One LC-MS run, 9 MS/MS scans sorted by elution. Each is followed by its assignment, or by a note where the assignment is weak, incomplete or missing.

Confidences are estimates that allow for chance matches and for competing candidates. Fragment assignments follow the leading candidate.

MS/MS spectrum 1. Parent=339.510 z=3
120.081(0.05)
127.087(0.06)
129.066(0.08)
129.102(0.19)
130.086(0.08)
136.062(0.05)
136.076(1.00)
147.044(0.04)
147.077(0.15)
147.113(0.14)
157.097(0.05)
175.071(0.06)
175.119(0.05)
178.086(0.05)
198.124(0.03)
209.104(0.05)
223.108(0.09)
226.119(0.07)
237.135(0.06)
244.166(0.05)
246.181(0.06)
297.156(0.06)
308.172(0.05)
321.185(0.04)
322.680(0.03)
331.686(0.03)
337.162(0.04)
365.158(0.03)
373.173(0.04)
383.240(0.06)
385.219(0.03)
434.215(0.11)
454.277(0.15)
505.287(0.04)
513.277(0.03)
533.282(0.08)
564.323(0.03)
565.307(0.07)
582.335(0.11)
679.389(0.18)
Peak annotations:
* 147.113 = y1
* 246.181 = y2
* 383.240 = y3
* 454.277 = y4
* 582.335 = y5
* 679.389 = y6
* 129.102 = y1-H2O
* 130.086 = y1-NH3
* 565.307 = y5-NH3
* 331.686 = y6-NH3(2+)
* 223.108 = a2
* 147.077 = int SS-CO
* 175.071 = int SS
* 198.124 = int PQ-CO
* 209.104 = int AH
* 226.119 = int PQ
* 237.135 = int HV
* 297.156 = int PQA
* 308.172 = int AHV
* 337.162 = int QAH
* 434.215 = int PQAH
* 533.282 = int PQAHV
* 136.076 = imm. Y
Ranked matches:
* YSSPQAHVK (99%)
Molecular formula: C45H69N13O14; Calculated monoisotopic mass: 1015.5087 Da; Backbone bonds with an ion: 6 of 8; Organism: Homo sapiens; Neutral mass: 1015.508 Da

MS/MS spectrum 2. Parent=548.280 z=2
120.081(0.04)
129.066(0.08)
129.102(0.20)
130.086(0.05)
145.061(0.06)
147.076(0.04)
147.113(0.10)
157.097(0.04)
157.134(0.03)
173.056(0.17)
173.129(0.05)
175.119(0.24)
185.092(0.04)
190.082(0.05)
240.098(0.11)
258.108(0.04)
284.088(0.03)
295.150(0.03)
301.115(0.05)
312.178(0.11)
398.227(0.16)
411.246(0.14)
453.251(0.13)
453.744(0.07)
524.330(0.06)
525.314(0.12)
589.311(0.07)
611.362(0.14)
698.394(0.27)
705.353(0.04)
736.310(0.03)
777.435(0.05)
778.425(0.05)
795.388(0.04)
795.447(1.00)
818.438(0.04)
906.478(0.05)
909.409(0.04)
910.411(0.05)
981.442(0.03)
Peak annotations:
* 175.119 = y1
* 312.178 = y2
* 411.246 = y3
* 524.330 = y4
* 611.362 = y5
* 698.394 = y6
* 795.447 = y7
* 398.227 = y7(2+)
* 173.056 = b1
* 301.115 = b2
* 295.150 = y2-NH3
* 777.435 = y7-H2O
* 778.425 = y7-NH3
* 906.478 = y8-NH3
* 453.251 = y8-H2O(2+)
* 453.744 = y8-NH3(2+)
* 284.088 = b2-NH3
* 145.061 = a1
* 157.097 = int PS-CO
* 185.092 = int PS
Ranked matches:
* (carb)-EQPSSIVHR (99%)
Molecular formula: C45H74N16O16; Calculated monoisotopic mass: 1094.5469 Da; Backbone bonds with an ion: 8 of 8; Organism: Homo sapiens; Neutral mass: 1094.545 Da

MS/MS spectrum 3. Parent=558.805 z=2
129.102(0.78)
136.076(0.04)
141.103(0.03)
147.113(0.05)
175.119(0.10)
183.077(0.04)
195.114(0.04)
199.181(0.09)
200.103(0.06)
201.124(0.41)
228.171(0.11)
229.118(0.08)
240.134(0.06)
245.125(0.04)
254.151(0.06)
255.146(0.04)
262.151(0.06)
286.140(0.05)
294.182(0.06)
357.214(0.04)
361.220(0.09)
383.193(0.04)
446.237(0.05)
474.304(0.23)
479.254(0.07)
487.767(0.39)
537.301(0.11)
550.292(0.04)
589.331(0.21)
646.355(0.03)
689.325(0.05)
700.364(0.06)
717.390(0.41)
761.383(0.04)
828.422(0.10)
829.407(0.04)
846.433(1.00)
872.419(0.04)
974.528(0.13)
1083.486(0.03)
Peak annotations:
* 175.119 = y1
* 262.151 = y2
* 361.220 = y3
* 474.304 = y4
* 589.331 = y5
* 717.390 = y6
* 846.433 = y7
* 974.528 = y8
* 487.767 = y8(2+)
* 245.125 = y2-NH3
* 700.364 = y6-NH3
* 828.422 = y7-H2O
* 829.407 = y7-NH3
* 479.254 = y8-NH3(2+)
* 254.151 = b2-NH3
* 383.193 = b3-NH3
* 550.292 = precursor-NH3(2+)
* 201.124 = int DL-CO
* 229.118 = int DL
Ranked matches:
* (carb)-VKEQDLVSR (99%)
Molecular formula: C46H81N15O17; Calculated monoisotopic mass: 1115.5935 Da; Backbone bonds with an ion: 8 of 8; Organism: Homo sapiens; Neutral mass: 1115.595 Da

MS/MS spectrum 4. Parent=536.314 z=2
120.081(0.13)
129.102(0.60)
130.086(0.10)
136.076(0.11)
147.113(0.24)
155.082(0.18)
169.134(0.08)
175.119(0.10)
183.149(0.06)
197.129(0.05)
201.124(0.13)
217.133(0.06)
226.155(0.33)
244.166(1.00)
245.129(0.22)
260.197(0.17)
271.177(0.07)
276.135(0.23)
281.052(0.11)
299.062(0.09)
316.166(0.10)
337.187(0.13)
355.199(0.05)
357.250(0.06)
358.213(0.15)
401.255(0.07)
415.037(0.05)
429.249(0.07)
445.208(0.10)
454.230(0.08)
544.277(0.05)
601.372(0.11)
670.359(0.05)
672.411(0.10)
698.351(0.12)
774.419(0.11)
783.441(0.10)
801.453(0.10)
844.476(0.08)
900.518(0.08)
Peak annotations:
* 147.113 = y1
* 244.166 = y2
* 357.250 = y3
* 601.372 = y5
* 672.411 = y6
* 801.453 = y7
* 900.518 = y8
* 271.177 = b2
* 129.102 = y1-H2O
* 130.086 = y1-NH3
* 226.155 = y2-H2O
* 783.441 = y7-H2O
* 454.230 = b4-NH3
* 698.351 = b6-NH3
* 316.166 = int APF
* 358.213 = int PFI
* 429.249 = int APFI
* 445.208 = int EAPF
* 120.081 = imm. F
Ranked matches:
* (carb)-KVEAPFIPK (99%)
Molecular formula: C51H82N12O13; Calculated monoisotopic mass: 1070.6124 Da; Backbone bonds with an ion: 7 of 8; Neutral mass: 1070.613 Da

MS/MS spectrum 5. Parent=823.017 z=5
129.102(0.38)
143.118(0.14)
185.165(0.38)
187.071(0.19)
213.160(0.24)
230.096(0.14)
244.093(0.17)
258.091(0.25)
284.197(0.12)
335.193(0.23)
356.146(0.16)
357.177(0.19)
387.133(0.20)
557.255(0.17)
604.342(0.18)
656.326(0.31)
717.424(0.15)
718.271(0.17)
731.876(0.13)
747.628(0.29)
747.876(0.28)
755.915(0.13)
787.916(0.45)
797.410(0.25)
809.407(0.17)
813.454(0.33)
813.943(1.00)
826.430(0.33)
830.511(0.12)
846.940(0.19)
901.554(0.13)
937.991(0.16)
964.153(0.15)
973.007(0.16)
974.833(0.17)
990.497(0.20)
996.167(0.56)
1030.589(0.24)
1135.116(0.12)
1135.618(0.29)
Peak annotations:
* 335.193 = y3
* 787.916 = y14(2+)
* 973.007 = y18(2+)
* 1135.116 = y21(2+)
* 996.167 = y27(3+)
* 213.160 = b2
* 284.197 = b3
* 656.326 = b6
* 826.430 = b8
* 129.102 = y1-H2O
* 755.915 = y14-CH4SO(2+)
* 809.407 = b8-NH3
* 185.165 = a2
* 357.177 = int NEI
* 387.133 = int EPC(cam)
* 718.271 = int PC(cam)ETTE
* 1135.618 = y21(2+) isotope
Ranked matches:
* VLAENEIGIGEPC(cam)ETTEPVKAAEVPAPIRDLSM(ox)KDSTK (60%)
* something unlisted (40%)
Neutral mass: 4110.049 Da

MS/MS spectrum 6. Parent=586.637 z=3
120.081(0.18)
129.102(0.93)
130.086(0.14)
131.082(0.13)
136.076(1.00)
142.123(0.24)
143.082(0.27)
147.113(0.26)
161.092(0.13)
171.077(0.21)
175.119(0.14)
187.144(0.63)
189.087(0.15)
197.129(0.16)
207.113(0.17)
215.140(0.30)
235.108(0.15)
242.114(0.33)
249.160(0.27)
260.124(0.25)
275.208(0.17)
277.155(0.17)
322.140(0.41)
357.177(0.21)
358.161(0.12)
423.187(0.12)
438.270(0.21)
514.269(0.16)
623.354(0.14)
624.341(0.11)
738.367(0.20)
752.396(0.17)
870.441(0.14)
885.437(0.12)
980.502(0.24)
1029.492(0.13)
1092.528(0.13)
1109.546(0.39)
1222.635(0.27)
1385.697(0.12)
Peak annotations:
* 147.113 = y1
* 275.208 = y2
* 438.270 = y3
* 623.354 = y5
* 752.396 = y6
* 980.502 = y8
* 1109.546 = y9
* 1222.635 = y10
* 1385.697 = y11
* 215.140 = b2
* 129.102 = y1-H2O
* 130.086 = y1-NH3
* 1092.528 = y9-NH3
* 197.129 = b2-H2O
* 187.144 = a2
* 161.092 = int TS-CO
* 171.077 = int TS-H2O
* 189.087 = int TS
* 207.113 = int AY-CO
* 235.108 = int AY
* 242.114 = int TSA-H2O
* 249.160 = int YL-CO
* 260.124 = int TSA
* 277.155 = int YL
* 322.140 = int SAY
* 357.177 = int IEN
* 358.161 = int LQ(deam)D
* 423.187 = int TSAY
* 136.076 = imm. Y
Ranked matches:
* ITSAYLQ(deam)DIENAYKK (99%)
Molecular formula: C79H124N18O27; Calculated monoisotopic mass: 1756.8883 Da; Backbone bonds with an ion: 10 of 14; Organism: Homo sapiens; Neutral mass: 1756.889 Da

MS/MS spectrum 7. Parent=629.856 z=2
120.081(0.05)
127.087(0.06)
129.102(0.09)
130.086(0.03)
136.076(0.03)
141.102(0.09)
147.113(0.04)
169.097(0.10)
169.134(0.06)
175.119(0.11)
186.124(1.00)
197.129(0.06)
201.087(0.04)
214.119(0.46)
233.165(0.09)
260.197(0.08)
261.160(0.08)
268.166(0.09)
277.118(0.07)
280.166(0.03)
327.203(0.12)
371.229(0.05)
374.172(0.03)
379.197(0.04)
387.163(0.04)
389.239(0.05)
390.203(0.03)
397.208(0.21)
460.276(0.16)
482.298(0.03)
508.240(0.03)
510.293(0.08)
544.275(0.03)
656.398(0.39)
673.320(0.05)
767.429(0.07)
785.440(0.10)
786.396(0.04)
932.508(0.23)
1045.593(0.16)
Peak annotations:
* 147.113 = y1
* 260.197 = y2
* 389.239 = y3
* 460.276 = y4
* 656.398 = y6
* 785.440 = y7
* 932.508 = y8
* 1045.593 = y9
* 214.119 = b2
* 327.203 = b3
* 129.102 = y1-H2O
* 130.086 = y1-NH3
* 371.229 = y3-H2O
* 767.429 = y7-H2O
* 186.124 = a2
* 169.134 = int PV-CO
* 197.129 = int PV
* 201.087 = int AE
* 233.165 = int IF-CO
* 261.160 = int IF
* 268.166 = int PVA
* 277.118 = int FQ(deam)
* 374.172 = int FQ(deam)P
* 390.203 = int IFQ(deam)
* 397.208 = int Q(deam)PVA
* 510.293 = int PVAEL
* 120.081 = imm. F
Ranked matches:
* NVIFQ(deam)PVAELK (99%)
Molecular formula: C59H95N13O17; Calculated monoisotopic mass: 1257.6969 Da; Backbone bonds with an ion: 8 of 10; Organism: Homo sapiens; Neutral mass: 1257.697 Da

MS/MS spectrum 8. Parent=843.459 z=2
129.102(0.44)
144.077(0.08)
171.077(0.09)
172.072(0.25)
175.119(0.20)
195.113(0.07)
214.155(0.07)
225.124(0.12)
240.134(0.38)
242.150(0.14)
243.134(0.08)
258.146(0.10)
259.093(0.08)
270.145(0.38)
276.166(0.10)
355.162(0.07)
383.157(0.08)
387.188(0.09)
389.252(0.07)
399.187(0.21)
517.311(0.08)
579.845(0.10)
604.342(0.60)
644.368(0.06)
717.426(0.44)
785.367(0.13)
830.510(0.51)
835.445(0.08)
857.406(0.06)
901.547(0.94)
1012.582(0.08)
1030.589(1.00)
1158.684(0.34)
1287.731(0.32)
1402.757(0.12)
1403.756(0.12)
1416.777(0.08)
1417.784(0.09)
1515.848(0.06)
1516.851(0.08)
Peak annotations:
* 175.119 = y1
* 276.166 = y2
* 389.252 = y3
* 517.311 = y4
* 604.342 = y5
* 717.426 = y6
* 830.510 = y7
* 901.547 = y8
* 1030.589 = y9
* 1158.684 = y10
* 579.845 = y10(2+)
* 1287.731 = y11
* 644.368 = y11(2+)
* 1402.757 = y12
* 1515.848 = y13
* 171.077 = b1
* 399.187 = b3
* 785.367 = b6
* 1012.582 = y9-H2O
* 214.155 = int QL-CO
* 240.134 = int EK-H2O
* 242.150 = int QL
* 258.146 = int EK
* 387.188 = int EKE
* 1403.756 = y12 isotope
* 1516.851 = y13 isotope
Ranked matches:
* (ac)-QLDEKEALISQLTR (99%)
Molecular formula: C72H124N20O26; Calculated monoisotopic mass: 1684.8996 Da; Backbone bonds with an ion: 13 of 13; Organism: Homo sapiens; Neutral mass: 1684.903 Da

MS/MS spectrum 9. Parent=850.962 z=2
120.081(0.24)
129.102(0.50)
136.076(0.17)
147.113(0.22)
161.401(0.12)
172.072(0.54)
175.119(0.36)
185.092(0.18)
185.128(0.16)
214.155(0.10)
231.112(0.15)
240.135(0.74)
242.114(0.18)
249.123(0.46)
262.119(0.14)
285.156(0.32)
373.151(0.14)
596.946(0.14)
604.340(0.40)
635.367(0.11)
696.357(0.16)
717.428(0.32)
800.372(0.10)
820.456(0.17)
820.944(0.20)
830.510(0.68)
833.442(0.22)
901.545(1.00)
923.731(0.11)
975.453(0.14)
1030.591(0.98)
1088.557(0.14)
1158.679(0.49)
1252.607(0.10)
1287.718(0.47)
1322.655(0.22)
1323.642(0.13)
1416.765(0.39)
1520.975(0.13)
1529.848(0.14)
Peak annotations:
* 175.119 = y1
* 604.340 = y5
* 717.428 = y6
* 830.510 = y7
* 901.545 = y8
* 1030.591 = y9
* 1158.679 = y10
* 1287.718 = y11
* 1416.765 = y12
* 1529.848 = y13
* 172.072 = b1
* 285.156 = b2
* 800.372 = b6
* 635.367 = y11-H2O(2+)
* 185.128 = int AL
Ranked matches:
* (carb)-QLEEKEALISQLTR (99%)
Molecular formula: C72H125N21O26; Calculated monoisotopic mass: 1699.9105 Da; Backbone bonds with an ion: 10 of 13; Organism: Homo sapiens; Neutral mass: 1699.909 Da

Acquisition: The sample was prepared from Homo sapiens. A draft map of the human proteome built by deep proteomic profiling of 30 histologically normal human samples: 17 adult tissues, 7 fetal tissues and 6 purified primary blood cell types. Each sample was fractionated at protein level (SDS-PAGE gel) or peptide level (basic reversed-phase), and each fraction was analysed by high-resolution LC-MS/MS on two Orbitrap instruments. Sample details: clinical group: histologically normal; time: fetal; material: heart; extract: basic reversed-phase peptide fractionation; method: basic reversed-phase fractionation, LTQ Orbitrap Elite; fraction: 03. enzyme=trypsin. Ion dissociation was performed by HCD.